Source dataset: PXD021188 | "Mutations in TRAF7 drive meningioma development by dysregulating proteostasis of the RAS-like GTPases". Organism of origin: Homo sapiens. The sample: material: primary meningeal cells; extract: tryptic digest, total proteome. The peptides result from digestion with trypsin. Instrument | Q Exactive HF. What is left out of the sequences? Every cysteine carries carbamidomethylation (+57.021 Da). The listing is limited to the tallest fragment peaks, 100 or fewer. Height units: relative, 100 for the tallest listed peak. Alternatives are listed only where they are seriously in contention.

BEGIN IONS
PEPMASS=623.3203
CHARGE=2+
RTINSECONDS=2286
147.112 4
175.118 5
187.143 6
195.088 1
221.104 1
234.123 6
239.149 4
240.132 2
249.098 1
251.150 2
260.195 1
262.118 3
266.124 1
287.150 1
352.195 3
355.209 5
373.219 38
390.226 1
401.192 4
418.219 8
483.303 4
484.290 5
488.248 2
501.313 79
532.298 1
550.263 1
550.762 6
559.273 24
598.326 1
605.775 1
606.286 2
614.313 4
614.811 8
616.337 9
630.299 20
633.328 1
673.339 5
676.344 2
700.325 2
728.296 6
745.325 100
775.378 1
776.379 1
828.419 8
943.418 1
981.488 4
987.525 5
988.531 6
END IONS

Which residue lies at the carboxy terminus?
K (lysine).

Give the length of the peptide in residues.
The peptide has 10 residues.

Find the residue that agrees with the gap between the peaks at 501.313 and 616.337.
That is a gap of 115.024, so it matches aspartate (D) (residue mass 115.027).

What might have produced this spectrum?
NFRPDDPTRK - 0.99

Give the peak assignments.
mz,ion
147.112,y1
234.123,a2
262.118,b2
355.209,PTR internal
390.226,a3
401.192,b3-NH3
418.219,b3
483.303,y4-H2O
484.290,y4-NH3
501.313,y4
550.263,b9²⁺
598.326,y5-H2O
614.313,precursor-H2O²⁺
614.811,precursor-NH3²⁺
616.337,y5
630.299,b5
728.296,b6-NH3
745.325,b6
828.419,y7
943.418,b8

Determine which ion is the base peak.
m/z: 745.325 | Ion: b6 | Description: the first 6 residues (NFRPDD), charge 1+